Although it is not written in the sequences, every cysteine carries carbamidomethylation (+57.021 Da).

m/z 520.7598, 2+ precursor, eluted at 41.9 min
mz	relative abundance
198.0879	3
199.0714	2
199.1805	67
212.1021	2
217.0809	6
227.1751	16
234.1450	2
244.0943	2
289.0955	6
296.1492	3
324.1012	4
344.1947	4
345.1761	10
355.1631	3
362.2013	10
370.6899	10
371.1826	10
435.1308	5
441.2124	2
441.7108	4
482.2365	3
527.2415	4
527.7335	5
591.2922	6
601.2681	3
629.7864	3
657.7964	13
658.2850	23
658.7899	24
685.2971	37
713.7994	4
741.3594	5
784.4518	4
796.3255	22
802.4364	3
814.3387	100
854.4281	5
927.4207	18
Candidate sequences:
1) LIQ[+0.9840]YCQSK	0.99
Modifications: deamidation on Q3; Calculated monoisotopic mass: 1039.5008 Da; Error: +4.0 ppm; Explained intensity: 65%; Backbone bonds with an ion: 5 of 7; Species: Homo sapiens
Peak labels: a2 (199.1805) | b2 (227.1751) | y2 (234.1450) | int(CQ) (289.0955) | int(YC) (324.1012) | y3-H2O (344.1947) | y3-NH3 (345.1761) | y3 (362.2013) | y5 (685.2971) | y6-H2O (796.3255) | y6 (814.3387) | y7 (927.4207)

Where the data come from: Species: Homo sapiens. Conditions of this sample: run type: fraction series; material: cell lysate tryptic digest; method: 2D SCX-RP UHPLC-MS/MS, long gradients; fraction: SCX 20 mM salt step. Enzyme: trypsin. Fragment ions were generated by HCD.